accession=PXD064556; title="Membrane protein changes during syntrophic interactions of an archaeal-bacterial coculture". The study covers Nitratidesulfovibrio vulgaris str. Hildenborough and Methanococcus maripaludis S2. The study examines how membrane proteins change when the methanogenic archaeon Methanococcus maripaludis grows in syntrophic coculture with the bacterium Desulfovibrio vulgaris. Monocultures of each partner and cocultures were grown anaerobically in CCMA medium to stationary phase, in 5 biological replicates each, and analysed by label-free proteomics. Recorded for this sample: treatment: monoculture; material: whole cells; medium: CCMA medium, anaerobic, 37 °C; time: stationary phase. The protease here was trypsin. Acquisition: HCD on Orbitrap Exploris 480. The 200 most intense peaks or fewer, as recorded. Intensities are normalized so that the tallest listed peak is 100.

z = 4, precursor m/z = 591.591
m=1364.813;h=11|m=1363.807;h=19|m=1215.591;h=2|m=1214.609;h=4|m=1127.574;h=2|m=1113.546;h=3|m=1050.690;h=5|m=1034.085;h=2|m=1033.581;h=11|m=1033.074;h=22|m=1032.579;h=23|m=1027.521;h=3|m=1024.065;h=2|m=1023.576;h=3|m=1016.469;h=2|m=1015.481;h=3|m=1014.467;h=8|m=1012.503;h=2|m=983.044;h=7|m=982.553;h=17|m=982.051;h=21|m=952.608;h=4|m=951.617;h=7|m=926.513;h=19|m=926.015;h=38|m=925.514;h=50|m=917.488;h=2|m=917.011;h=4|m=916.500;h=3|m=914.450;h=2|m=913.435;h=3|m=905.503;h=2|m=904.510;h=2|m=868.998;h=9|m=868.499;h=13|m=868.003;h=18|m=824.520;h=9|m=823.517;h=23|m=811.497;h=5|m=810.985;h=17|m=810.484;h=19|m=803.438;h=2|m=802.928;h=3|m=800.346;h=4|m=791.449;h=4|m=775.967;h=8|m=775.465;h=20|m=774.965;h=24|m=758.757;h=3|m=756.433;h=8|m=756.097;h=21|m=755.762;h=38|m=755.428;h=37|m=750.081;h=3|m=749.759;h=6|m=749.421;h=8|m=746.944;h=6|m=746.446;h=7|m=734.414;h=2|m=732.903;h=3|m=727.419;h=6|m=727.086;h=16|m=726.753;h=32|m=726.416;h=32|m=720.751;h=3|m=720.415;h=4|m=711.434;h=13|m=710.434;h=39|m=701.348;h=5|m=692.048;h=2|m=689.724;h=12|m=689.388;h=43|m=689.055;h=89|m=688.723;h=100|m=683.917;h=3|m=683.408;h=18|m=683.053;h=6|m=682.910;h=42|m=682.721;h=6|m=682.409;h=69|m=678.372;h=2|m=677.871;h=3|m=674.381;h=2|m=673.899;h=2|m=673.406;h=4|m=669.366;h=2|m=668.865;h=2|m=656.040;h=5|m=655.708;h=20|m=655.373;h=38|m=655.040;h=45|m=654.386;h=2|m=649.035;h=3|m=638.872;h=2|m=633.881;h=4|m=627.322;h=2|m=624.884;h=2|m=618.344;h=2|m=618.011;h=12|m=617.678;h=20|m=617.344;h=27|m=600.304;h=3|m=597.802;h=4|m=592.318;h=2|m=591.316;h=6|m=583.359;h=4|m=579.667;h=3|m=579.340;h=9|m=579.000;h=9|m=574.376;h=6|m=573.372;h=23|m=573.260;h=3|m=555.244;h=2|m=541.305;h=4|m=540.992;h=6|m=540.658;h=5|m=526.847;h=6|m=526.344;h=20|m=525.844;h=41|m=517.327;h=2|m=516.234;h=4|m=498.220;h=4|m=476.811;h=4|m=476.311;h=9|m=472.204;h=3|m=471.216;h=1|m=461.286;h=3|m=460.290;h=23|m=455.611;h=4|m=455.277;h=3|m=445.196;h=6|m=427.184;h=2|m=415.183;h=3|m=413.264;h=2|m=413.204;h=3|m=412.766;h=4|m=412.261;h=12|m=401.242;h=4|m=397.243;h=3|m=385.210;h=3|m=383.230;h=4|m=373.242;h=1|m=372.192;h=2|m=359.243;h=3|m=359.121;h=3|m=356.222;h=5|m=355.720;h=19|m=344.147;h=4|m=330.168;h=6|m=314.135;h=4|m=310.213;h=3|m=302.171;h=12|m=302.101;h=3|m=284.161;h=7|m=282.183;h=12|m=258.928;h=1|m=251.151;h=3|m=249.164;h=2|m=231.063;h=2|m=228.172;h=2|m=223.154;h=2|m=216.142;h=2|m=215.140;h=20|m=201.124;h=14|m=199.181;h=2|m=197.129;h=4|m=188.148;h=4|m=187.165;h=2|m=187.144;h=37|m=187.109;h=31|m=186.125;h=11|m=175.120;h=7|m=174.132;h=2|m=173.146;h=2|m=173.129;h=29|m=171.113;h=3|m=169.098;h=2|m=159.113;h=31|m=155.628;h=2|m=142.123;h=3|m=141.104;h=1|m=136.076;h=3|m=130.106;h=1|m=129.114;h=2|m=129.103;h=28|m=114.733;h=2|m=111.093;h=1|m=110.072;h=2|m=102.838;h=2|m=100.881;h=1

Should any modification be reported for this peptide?
No, there is none to report.

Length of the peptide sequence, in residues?
The peptide is 22 residues long.

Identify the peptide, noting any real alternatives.
VSITLDDAGKPTDVKLHITALR - 99%

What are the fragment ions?
m/z 110.072: immonium H
m/z 129.114: immonium R
m/z 159.113: a2+
m/z 169.098: b2-H2O+
m/z 173.129: int(SI-CO)
m/z 174.132: int(SI-CO) 13C
m/z 175.120: y1+
m/z 186.125: int(GK)
m/z 187.109: b2+
m/z 187.144: int(IT-CO)
m/z 188.148: int(IT-CO) 13C
m/z 197.129: int(IT-H2O)
m/z 201.124: int(SI)
m/z 215.140: int(IT)
m/z 216.142: int(IT) 13C
m/z 223.154: int(LH-CO)
m/z 228.172: int(VK)
m/z 231.063: int(DD)
m/z 251.151: int(LH)
m/z 282.183: b3-H2O+
m/z 284.161: int(SIT-H2O)
m/z 302.101: int(DDA)
m/z 302.171: int(SIT)
m/z 314.135: int(PTD)
m/z 330.168: int(TLD)
m/z 344.147: int(LDD)
m/z 355.720: y6++
m/z 356.222: y6++ 13C
m/z 359.121: int(DDAG)
m/z 359.243: y3+
m/z 383.230: b4-H2O+
m/z 401.242: b4+
m/z 412.261: y7++
m/z 412.766: y7++ 13C
m/z 413.204: int(PTDV)
m/z 413.264: y7++ 13C2
m/z 415.183: int(LDDA)
m/z 445.196: int(TLDD)
m/z 455.277: y12+++
m/z 455.611: y12+++ 13C
m/z 460.290: y4+
m/z 476.311: y8++
m/z 476.811: y8++ 13C
m/z 517.327: y9-NH3++
m/z 525.844: y9++
m/z 526.344: y9++ 13C
m/z 526.847: y9++ 13C2
m/z 540.658: y15+++
m/z 540.992: y15+++ 13C
m/z 573.372: y5+
m/z 574.376: y5+ 13C
m/z 579.000: y16+++
m/z 579.340: y16+++ 13C
m/z 583.359: y10++
m/z 617.344: y17+++
m/z 617.678: y17+++ 13C
m/z 618.011: y17+++ 13C2
m/z 618.344: y17+++ 13C3
m/z 624.884: y11-H2O++
m/z 633.881: y11++
m/z 654.386: int(PTDVKL)
m/z 655.040: y18+++
m/z 655.373: y18+++ 13C
m/z 655.708: y18+++ 13C2
m/z 656.040: y18+++ 13C3
m/z 673.406: y12-H2O++
m/z 673.899: y12-NH3++
m/z 682.409: y12++
m/z 682.910: y12++ 13C
m/z 683.408: y12++ 13C2
m/z 683.917: y12++ 13C3
m/z 688.723: y19+++
m/z 689.055: y19+++ 13C
m/z 689.388: y19+++ 13C2
m/z 689.724: y19+++ 13C3
m/z 710.434: y6+
m/z 711.434: y6+ 13C
m/z 726.416: y20+++
m/z 726.753: y20+++ 13C
m/z 727.086: y20+++ 13C2
m/z 727.419: y20+++ 13C3
m/z 746.446: y13++
m/z 746.944: y13++ 13C
m/z 755.428: y21+++
m/z 755.762: y21+++ 13C
m/z 756.097: y21+++ 13C2
m/z 756.433: y21+++ 13C3
m/z 774.965: y14++
m/z 775.465: y14++ 13C
m/z 775.967: y14++ 13C2
m/z 810.484: y15++
m/z 810.985: y15++ 13C
m/z 823.517: y7+
m/z 824.520: y7+ 13C
m/z 868.003: y16++
m/z 868.499: y16++ 13C
m/z 868.998: y16++ 13C2
m/z 916.500: y17-H2O++
m/z 917.011: y17-NH3++
m/z 925.514: y17++
m/z 926.015: y17++ 13C
m/z 926.513: y17++ 13C2
m/z 951.617: y8+
m/z 982.051: y18++
m/z 982.553: y18++ 13C
m/z 1023.576: y19-H2O++
m/z 1024.065: y19-NH3++
m/z 1032.579: y19++
m/z 1033.074: y19++ 13C
m/z 1033.581: y19++ 13C2
m/z 1034.085: y19++ 13C3
m/z 1050.690: y9+
m/z 1363.807: y12+
m/z 1364.813: y12+ 13C

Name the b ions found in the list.
b2 and b4.

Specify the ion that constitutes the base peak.
m/z 688.723 is due to y19+++, that is, the last 19 residues (TLDDAGKPTDVKLHITALR), charge 3+.

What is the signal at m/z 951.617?
m/z 951.617 is labelled y8+, which refers to the last 8 residues (KLHITALR), charge 1+.